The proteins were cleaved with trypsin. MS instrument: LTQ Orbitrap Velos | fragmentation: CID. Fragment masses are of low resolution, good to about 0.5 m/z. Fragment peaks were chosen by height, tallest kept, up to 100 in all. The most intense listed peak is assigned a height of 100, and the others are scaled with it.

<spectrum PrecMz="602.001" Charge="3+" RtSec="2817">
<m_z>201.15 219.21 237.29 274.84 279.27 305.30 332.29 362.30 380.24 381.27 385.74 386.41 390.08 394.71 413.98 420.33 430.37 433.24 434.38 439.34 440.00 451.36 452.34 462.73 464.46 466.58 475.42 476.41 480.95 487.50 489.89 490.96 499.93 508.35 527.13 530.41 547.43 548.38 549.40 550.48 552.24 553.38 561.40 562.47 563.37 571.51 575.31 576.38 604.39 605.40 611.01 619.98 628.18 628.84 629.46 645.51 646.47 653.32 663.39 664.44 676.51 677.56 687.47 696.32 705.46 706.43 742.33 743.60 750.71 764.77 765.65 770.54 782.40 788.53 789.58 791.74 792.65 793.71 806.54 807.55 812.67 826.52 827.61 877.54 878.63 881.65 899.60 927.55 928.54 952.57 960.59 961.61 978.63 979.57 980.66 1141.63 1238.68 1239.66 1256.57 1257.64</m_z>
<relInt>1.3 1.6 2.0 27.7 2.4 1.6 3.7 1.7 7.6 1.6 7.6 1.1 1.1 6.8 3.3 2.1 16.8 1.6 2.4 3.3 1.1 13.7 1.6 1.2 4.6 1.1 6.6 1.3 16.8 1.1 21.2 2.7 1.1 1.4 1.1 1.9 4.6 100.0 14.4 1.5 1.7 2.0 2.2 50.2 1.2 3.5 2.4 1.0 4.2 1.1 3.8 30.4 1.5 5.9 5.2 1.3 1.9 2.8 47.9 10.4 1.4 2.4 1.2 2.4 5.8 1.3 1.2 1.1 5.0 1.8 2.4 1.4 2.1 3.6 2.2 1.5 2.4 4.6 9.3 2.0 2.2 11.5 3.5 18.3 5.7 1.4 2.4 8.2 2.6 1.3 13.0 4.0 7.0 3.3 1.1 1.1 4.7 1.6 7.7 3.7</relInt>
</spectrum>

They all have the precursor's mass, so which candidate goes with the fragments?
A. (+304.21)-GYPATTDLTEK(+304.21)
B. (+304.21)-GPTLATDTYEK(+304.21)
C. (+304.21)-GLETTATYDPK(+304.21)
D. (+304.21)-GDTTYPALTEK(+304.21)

C ((+304.21)-GLETTATYDPK(+304.21)). b and y ions with a match: 2 for A, 5 for B, 20 for C and 5 for D.

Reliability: very strong
Assigned peaks:
274.84: y2^2+
332.29: y3^2+
430.37: b6-H2O^2+
434.38: y1-NH3
439.34: b6^2+
451.36: y1
452.34: y1 isotope
464.46: y5^2+
475.42: b2
476.41: b2 isotope
480.95: b7-H2O^2+
489.89: b7^2+
548.38: y2
549.40: y2 isotope
562.47: b8-H2O^2+
571.51: b8^2+
604.39: b3
605.40: b3 isotope
619.98: b9-H2O^2+
628.84: b9^2+
663.39: y3
664.44: y3 isotope
705.46: b4
706.43: b4 isotope
788.53: b5-H2O
789.58: b5-H2O isotope
806.54: b5
807.55: b5 isotope
826.52: y4
827.61: y4 isotope
877.54: b6
878.63: b6 isotope
927.55: y5
928.54: y5 isotope
960.59: b7-H2O
961.61: b7-H2O isotope
978.63: b7
979.57: b7 isotope
1238.68: b9-H2O
1239.66: b9-H2O isotope
1256.57: b9
1257.64: b9 isotope